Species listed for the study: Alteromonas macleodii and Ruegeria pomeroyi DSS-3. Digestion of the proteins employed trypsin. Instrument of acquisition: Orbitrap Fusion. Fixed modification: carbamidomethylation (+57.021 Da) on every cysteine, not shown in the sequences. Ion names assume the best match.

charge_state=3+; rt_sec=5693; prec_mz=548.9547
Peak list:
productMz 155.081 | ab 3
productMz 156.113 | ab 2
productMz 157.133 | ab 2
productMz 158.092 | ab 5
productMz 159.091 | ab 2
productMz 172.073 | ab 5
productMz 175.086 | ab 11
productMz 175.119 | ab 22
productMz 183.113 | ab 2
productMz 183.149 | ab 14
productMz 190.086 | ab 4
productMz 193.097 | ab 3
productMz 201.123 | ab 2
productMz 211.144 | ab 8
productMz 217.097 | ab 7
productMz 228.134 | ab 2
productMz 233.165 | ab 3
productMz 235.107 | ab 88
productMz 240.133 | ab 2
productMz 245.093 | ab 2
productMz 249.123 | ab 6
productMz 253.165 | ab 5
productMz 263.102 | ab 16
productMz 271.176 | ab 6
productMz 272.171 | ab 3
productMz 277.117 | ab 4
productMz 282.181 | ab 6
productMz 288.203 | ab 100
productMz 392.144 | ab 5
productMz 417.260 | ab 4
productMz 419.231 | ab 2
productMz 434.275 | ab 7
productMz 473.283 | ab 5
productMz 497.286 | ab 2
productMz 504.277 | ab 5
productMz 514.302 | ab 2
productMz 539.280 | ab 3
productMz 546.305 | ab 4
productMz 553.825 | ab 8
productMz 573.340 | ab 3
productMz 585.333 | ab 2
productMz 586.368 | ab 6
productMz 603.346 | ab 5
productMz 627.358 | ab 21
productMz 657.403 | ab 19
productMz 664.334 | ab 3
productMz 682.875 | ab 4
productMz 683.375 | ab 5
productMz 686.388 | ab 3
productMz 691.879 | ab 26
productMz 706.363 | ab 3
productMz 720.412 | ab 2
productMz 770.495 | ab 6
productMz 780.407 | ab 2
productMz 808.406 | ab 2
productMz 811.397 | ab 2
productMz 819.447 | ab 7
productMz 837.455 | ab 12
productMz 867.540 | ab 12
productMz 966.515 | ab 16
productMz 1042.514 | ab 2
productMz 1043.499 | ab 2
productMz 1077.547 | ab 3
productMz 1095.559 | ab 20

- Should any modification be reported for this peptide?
  No modification to report.

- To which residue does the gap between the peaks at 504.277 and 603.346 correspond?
  The gap is 99.069, which matches valine (V), residue mass 99.068.

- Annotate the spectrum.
  175.119 → y1
288.203 → y2
504.277 → y4
603.346 → y5
837.455 → y7
419.231 → y7(2+)
497.286 → y8(2+)
553.825 → y9(2+)
627.358 → y10(2+)
691.879 → y11(2+)
263.102 → b2
392.144 → b3
808.406 → b6
1042.514 → b8
158.092 → y1-NH3
271.176 → y2-NH3
585.333 → y5-H2O
819.447 → y7-H2O
682.875 → y11-H2O(2+)
245.093 → b2-H2O
235.107 → a2
780.407 → a6
183.113 → internal VT-H2O
201.123 → internal VT
249.123 → internal FE-CO
277.117 → internal FE
417.260 → internal FLR
546.305 → internal EFLR
683.375 → y11-H2O(2+) 13C

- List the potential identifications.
  #1 DFEFLRPHVTDLR, probability 99%
Probably co-isolated: AGVPLALLNAR, charge 2, m/z 547.84; its peaks: b3 228.134, y4 473.283, y5 586.368, y6 657.403, y8 867.540